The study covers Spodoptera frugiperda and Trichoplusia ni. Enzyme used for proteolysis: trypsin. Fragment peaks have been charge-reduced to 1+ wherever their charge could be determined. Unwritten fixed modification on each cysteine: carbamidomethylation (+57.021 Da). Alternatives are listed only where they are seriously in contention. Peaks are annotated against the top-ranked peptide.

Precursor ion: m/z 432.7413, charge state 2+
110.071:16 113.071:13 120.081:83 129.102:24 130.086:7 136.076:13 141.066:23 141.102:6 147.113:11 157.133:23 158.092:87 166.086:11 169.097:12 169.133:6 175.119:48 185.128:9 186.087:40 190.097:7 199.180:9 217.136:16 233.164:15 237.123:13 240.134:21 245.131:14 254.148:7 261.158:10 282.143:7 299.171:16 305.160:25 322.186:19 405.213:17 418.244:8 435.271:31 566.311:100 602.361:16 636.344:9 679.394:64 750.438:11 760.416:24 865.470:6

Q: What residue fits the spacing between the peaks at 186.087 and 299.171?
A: For a gap of 113.084, the match is leucine or isoleucine (L/I), with residue mass 113.084.

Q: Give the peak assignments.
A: 175.119 (y(1) +R); 322.186 (y(2) +F); 435.271 (y(3) +L); 566.311 (y(4) +M); 679.394 (y(5) +I); 750.438 (y(6) +A); 186.087 (b(2) +NA); 299.171 (b(3) +I); 305.160 (y(2)-NH3); 418.244 (y(3)-NH3); 282.143 (b(3)-NH3); 158.092 (a(2)); 157.133 (internal AI-CO); 185.128 (internal AI); 217.136 (internal IM-CO); 233.164 (internal LF-CO); 245.131 (internal IM); 261.158 (internal LF); 120.081 (F immonium)

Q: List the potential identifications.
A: NAIMLFR
Confidence: confident
Other possibilities: none close

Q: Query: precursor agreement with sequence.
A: Expected m/z 432.7416; deviation -0.8 ppm.

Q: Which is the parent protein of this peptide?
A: SFRICE_001718 (SFRICE_001718, A0A2H1VAJ9, Spodoptera frugiperda), residues 424 to 430 (not unique: other genes encoding it, 1).

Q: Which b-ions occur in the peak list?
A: b2 and b3.

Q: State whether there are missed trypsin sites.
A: No missed sites.